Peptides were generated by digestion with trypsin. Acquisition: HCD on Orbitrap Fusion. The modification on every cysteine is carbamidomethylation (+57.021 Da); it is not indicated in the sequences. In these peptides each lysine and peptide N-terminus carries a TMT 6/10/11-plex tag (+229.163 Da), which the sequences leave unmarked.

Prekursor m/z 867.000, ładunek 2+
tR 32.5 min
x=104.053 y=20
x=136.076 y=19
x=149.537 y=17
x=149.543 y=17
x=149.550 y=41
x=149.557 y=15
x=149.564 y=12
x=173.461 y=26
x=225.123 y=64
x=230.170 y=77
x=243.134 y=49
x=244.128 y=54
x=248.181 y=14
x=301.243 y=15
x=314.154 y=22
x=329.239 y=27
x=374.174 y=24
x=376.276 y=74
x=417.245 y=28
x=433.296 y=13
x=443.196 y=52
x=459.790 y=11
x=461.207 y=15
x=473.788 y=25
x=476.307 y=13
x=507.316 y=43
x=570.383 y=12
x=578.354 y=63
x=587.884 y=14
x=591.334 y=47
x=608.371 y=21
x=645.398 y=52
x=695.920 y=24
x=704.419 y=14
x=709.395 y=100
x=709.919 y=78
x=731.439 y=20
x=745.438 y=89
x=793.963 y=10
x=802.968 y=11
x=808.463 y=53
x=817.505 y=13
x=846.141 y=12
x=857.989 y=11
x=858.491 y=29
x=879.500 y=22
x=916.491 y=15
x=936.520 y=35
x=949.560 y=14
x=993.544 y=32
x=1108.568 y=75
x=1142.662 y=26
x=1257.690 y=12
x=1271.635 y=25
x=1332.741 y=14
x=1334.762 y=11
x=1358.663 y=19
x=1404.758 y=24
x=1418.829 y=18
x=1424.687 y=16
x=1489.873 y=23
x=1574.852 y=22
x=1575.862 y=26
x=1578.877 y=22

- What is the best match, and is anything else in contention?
  VFDLLKDEAPQ
P(correct): 99%

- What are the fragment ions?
  b9++ 745.44 | b8++ 709.92 | intact tag 230.17 | y2 244.13 | b7++ 645.40 | b3 591.33 | p-NH3++ 858.49 | b1 329.24 | y8 1142.66 | y10 1404.76 | b9 1489.87 | b8 1418.83 | y6 916.49 | a1 301.24 | b6++ 587.88 | b4 704.42 | b5 817.51 | b2 476.31 | y9 1257.69 | p-H2O++ 857.99 | b10++ 793.96

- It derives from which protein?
  Probable bifunctional dTTP/UTP pyrophosphatase/methyltransferase protein (ASMTL, O95671), residues 309 to 319.

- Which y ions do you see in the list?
  y2, y6, y8, y9 and y10.

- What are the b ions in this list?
  b1, b2, b3, b4, b5, b6, b7, b8, b9 and b10.